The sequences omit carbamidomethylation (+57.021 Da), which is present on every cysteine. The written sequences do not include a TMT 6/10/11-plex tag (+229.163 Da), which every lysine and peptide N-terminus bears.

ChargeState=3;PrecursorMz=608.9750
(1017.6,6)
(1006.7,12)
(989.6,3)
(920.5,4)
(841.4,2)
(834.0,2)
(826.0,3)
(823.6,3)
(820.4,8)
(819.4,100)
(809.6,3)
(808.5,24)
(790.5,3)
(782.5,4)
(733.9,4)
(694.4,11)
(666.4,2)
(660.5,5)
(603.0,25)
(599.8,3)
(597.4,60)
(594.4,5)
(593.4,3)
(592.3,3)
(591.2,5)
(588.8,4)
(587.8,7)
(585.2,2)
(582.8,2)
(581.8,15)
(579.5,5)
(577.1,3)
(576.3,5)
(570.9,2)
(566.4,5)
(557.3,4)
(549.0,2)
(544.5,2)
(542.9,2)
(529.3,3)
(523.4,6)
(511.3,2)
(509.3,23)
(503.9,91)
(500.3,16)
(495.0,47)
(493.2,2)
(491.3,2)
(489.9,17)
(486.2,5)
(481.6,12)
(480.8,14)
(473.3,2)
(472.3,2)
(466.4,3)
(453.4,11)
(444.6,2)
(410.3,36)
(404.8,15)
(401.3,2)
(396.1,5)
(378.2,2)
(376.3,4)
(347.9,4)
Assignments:
b5^2 404.8
y7^2 410.3
b6^2 453.4
b2 466.4
b7-H2O^2 495.0
y9-H2O^2 500.3
b7^2 503.9
y9^2 509.3
y10^2 566.4
y5-NH3 576.3
b3 579.5
y5 593.4
precursor-H2O^3 603.0
b4 694.4
b5 808.5
b5 13C 809.6
y7 819.4
y7 13C 820.4
b13^2 826.0
y8 920.5
b7-NH3 989.6
b7 1006.7
y9 1017.6
Candidate: HVLDNPTPEM[Oxidation]EAAR
P(correct): 0.99
Chemical formula: C74[13C]4H126N21[15N]O26S; Mass error: -0.4 ppm; Bonds covered: 8 of 13; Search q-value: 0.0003; Organism: Homo sapiens; Precursor neutral mass: 1823.903 Da

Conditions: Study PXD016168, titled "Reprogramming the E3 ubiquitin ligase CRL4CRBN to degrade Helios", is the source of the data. organism=Homo sapiens. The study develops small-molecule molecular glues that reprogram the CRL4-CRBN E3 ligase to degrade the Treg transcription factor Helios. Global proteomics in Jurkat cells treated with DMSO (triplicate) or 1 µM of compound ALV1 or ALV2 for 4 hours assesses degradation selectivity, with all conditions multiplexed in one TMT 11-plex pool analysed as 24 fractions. Sample conditions: run type: fraction series; strain: Jurkat; material: cells; health: T-cell acute lymphoblastic leukemia cell line; time: 4 hours; tmt channels: vehicle (DMSO) x3, ALV1 1 µM, ALV2 1 µM; fraction: 12. Digestion was done with trypsin. These are CID spectra acquired on Orbitrap Fusion Lumos. Fragment tolerance: 0.5 m/z.